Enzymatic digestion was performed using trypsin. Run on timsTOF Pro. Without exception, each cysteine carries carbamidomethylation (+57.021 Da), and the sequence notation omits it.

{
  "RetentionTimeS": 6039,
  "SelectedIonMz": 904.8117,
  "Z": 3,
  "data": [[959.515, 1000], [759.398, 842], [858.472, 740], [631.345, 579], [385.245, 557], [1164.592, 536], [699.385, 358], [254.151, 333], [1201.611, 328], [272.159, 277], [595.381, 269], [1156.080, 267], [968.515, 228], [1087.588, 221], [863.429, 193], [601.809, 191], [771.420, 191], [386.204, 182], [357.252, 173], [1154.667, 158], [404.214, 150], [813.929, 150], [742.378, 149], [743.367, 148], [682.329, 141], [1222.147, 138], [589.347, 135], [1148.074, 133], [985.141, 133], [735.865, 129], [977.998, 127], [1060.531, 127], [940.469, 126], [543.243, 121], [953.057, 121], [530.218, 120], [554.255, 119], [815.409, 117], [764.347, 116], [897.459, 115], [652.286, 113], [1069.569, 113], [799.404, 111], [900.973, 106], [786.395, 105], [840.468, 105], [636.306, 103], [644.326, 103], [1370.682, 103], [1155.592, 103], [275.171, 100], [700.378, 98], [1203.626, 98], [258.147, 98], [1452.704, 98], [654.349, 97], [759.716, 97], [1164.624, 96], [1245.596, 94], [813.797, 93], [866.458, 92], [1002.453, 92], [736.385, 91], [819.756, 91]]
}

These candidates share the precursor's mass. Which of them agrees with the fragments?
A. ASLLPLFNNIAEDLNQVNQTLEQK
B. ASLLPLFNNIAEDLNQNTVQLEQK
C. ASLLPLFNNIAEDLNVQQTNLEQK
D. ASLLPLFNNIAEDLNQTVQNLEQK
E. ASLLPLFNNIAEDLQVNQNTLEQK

D; ASLLPLFNNIAEDLNQTVQNLEQK. The number of matched b and y ions is 11 for A, 11 for B, 11 for C, 14 for D and 9 for E.

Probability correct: 99%
Assigned peaks:
254.151 b3-H2O
258.147 y2-NH3
272.159 b3
275.171 y2
357.252 a4
385.245 b4
386.204 y3-H2O
404.214 y3
595.381 b6
631.345 y5
699.385 int PLFNNI
742.378 y6-NH3
759.398 y6
815.409 y14++
840.468 y7-H2O
858.472 y7
863.429 y15-NH3++
959.515 y8
1069.569 y9-H2O
1087.588 y9
1154.667 b11
1155.592 y20-H2O++
1156.080 y20-NH3++
1164.592 y20++
1201.611 y10